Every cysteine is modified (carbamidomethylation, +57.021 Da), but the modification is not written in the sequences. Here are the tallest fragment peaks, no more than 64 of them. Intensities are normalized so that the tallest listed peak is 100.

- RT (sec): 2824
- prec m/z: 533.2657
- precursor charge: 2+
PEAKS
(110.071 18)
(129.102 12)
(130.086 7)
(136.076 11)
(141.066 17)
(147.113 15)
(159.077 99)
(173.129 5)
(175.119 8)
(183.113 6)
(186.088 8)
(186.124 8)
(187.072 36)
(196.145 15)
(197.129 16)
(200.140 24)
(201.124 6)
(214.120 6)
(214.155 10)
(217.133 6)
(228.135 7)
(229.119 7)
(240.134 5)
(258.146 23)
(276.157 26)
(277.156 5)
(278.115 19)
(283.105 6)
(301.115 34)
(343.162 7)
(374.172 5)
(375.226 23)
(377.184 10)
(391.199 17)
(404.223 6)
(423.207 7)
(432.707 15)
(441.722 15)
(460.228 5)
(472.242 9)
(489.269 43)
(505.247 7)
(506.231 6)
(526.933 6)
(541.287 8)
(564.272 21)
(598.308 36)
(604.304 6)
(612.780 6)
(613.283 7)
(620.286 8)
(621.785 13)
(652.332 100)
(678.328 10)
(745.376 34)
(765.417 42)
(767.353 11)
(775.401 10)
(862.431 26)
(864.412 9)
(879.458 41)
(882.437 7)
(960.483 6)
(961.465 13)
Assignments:
| m/z | ion |
|---|---|
| 147.113 | y1 +K |
| 276.157 | y2 +E |
| 375.226 | y3 +V |
| 489.269 | y4 +N |
| 652.332 | y5 +Y |
| 765.417 | y6 +L |
| 879.458 | y7 +N |
| 187.072 | b2 +DA |
| 301.115 | b3 +N |
| 129.102 | y1-H2O |
| 130.086 | y1-NH3 |
| 258.146 | y2-H2O |
| 472.242 | y4-NH3 |
| 862.431 | y7-NH3 |
| 283.105 | b3-H2O |
| 159.077 | a2 |
| 186.088 | internal AN |
| 186.124 | internal NV-CO |
| 200.140 | internal NL-CO |
| 201.124 | internal VE-CO |
| 214.120 | internal NV |
| 228.135 | internal NL |
| 229.119 | internal VE |
| 277.156 | internal LY |
| 278.115 | internal YN |
| 343.162 | internal NVE |
| 377.184 | internal YNV |
| 391.199 | internal NLY |
| 136.076 | immonium Y |
Potential peptides: {"DANLYNVEK": 0.99}
Modifications: none | Chemical formula: C46H72N12O17 | Precursor mass error: +2.8 ppm | Backbone bonds with an ion: 7 of 8 | Protein: Polyketide synthase Pks13 (pks13, I6X8D2) | Position in protein: 1292-1300 | Protein's organism: Mycobacterium tuberculosis | Stretches of unproven order: D1-A2
Likely co-fragmented peptide: QLLDSGTHFGHQTR (3+), giving y1 175.119, y3 404.223, y4 541.287, y5 598.308, y6 745.376, y7 882.437

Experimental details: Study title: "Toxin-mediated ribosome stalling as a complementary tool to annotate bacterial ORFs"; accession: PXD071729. In terms of species, the sample is from Mycobacterium tuberculosis H37Rv. Digest: trypsin. Analysis was carried out on Orbitrap Eclipse.